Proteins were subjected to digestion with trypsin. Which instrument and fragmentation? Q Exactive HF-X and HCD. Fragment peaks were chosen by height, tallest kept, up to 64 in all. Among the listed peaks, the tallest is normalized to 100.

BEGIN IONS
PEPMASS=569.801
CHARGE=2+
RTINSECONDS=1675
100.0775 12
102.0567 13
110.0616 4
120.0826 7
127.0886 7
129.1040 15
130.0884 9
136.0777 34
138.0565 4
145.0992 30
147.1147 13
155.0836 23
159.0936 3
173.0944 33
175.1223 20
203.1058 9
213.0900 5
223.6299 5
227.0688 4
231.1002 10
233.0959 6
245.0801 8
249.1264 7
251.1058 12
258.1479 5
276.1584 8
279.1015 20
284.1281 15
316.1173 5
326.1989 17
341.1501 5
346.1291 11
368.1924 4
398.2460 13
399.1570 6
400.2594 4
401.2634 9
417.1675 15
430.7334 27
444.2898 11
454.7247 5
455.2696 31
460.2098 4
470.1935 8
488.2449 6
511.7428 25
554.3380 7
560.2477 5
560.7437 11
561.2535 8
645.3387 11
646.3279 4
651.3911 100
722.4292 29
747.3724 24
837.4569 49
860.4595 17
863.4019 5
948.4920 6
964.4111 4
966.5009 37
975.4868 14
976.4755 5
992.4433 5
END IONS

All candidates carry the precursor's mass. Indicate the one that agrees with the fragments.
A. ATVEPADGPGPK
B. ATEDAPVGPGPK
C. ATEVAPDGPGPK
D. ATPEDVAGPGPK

Chosen: B (ATEDAPVGPGPK). Matched b and y ions by option: 5 for A, 11 for B, 6 for C and 5 for D.

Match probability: 0.99
Ion assignments:
102.0567: Imm-E
129.1040: y1-H2O
130.0884: y1-NH3
145.0992: a2
147.1147: y1
155.0836: b2-H2O
173.0944: b2
203.1058: int(TE-CO)
213.0900: int(TE-H2O)
227.0688: int(ED-H2O)
231.1002: int(TE)
245.0801: int(ED)
284.1281: b3-H2O
316.1173: int(EDA)
326.1989: y7^2
346.1291: int(TED)
398.2460: y4
399.1570: b4-H2O
417.1675: b4
455.2696: y5
470.1935: b5-H2O
554.3380: y6
651.3911: y7
722.4292: y8
837.4569: y9
948.4920: y10-H2O
966.5009: y10